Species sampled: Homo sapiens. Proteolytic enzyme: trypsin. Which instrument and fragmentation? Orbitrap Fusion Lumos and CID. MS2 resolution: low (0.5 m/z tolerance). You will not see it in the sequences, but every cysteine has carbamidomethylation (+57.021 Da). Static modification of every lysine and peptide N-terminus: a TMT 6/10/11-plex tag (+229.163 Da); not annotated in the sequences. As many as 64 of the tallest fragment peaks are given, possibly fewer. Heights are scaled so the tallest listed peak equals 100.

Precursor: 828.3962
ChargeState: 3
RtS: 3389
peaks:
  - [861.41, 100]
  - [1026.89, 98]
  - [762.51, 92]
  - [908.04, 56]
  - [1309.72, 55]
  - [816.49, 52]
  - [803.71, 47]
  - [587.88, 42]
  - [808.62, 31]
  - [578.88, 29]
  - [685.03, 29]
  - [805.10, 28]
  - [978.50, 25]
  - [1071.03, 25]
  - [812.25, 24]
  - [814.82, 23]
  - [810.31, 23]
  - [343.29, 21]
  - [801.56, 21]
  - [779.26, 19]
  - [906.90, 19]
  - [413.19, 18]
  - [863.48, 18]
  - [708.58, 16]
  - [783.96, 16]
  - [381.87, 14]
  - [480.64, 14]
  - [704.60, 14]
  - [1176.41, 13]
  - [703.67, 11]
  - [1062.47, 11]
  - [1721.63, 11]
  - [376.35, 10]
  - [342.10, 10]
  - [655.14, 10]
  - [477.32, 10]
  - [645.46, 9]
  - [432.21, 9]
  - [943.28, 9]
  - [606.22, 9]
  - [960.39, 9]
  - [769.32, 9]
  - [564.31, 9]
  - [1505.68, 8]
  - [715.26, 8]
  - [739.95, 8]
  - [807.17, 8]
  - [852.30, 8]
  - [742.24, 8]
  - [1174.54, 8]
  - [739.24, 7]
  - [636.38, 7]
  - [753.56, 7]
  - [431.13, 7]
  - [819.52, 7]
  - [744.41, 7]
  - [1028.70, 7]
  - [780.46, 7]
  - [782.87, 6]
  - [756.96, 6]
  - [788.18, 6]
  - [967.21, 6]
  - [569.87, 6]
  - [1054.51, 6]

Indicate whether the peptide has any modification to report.
Yes. What should be reported: phosphorylation on S5.

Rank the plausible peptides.
IPCDS[Phospho]PQSDPVDTPTSTK
Posterior probability: 98%

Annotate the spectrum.
- 376.35: y1
- 477.32: y2
- 564.31: y3
- 762.51: y5
- 381.87: y5(2+)
- 863.48: y6
- 432.21: y6(2+)
- 978.50: y7
- 1174.54: y9
- 587.88: y9(2+)
- 645.46: y10(2+)
- 801.56: y13(2+)
- 1071.03: y17(2+)
- 343.29: b1
- 715.26: b4
- 1309.72: b9
- 1505.68: b11
- 1721.63: b13
- 861.41: b13(2+)
- 960.39: b15(2+)
- 1054.51: b17(2+)
- 578.88: y9-H2O(2+)
- 636.38: y10-H2O(2+)
- 1176.41: b8-H2O
- 606.22: b9-H3PO4(2+)
- 704.60: b11-H3PO4(2+)
- 812.25: b13-H3PO4(2+)
- 852.30: b13-H2O(2+)
- 655.14: b10-H3PO4(2+) or b9(2+)

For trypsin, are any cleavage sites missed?
None.